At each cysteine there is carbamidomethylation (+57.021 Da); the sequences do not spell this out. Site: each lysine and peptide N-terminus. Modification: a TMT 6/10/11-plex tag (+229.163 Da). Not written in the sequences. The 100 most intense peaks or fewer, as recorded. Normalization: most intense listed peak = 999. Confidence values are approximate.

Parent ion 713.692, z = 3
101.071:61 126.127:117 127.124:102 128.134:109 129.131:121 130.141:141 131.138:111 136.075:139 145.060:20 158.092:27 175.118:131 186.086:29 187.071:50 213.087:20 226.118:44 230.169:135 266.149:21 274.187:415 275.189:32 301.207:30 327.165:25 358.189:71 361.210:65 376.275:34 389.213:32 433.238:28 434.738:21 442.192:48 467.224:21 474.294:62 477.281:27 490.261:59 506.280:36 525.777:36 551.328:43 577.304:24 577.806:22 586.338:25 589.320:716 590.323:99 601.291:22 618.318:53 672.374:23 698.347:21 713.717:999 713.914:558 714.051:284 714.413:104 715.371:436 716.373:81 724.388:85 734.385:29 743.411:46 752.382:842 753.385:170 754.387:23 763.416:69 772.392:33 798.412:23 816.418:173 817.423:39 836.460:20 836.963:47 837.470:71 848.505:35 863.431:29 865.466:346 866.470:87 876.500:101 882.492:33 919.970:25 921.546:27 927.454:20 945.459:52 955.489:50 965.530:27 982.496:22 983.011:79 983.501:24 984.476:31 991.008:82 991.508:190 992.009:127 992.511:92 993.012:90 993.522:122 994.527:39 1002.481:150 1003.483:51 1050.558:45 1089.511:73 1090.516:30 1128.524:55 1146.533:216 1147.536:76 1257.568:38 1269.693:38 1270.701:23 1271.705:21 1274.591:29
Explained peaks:
175.12 y1 +R
274.19 y2 +V
389.21 y3 +D
490.26 y4 +T
618.32 y5 +Q
715.37 y6 +P
358.19 y6 2+
816.42 y7 +T
945.46 y8 +E
1002.48 y9 +G
1089.51 y10 +S
1146.53 y11 +G
1274.59 y12 +Q
361.21 b1 +M
474.29 b2 +L
589.32 b3 +D
752.38 b4 +Y
865.47 b5 +L
993.52 b6 +Q
158.09 y1-NH3
601.29 y5-NH3
698.35 y6-NH3
798.41 y7-H2O
927.45 y8-H2O
984.48 y9-H2O
1128.52 y11-H2O
1257.57 y12-NH3
724.39 a4
837.47 a5
965.53 a6
145.06 int. GS
186.09 int. QG
187.07 int. GE
226.12 int. PQ
327.17 int. TPQ
442.19 int. PQTD
101.07 immonium Q
136.08 immonium Y
230.17 whole tag
126.13 tag reporter
127.12 tag reporter
128.13 tag reporter
129.13 tag reporter
130.14 tag reporter
131.14 tag reporter
275.19 y2 isotope
590.32 b3 isotope
716.37 y6 isotope
753.39 b4 isotope
754.39 b4 2nd isotope
817.42 y7 isotope
866.47 b5 isotope
994.53 b6 isotope
1003.48 y9 isotope
1090.52 y10 isotope
1147.54 y11 isotope
Peptide: MLDYLQGSGETPQTDVR (prob. 0.99)
Mods: only the fixed ones
Molecular formula: C88[13C]4H148N23[15N]O32S
Theoretical neutral mass: 2138.0517 Da
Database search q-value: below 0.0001
Protein's organism: Felis catus
Precursor neutral mass: 2138.054 Da
Order not fixed by the main ion series: none

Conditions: Taxonomy: Felis catus. Sample conditions: material: kidney cortex. The proteins underwent trypsin digestion. The data come from Orbitrap Fusion Lumos.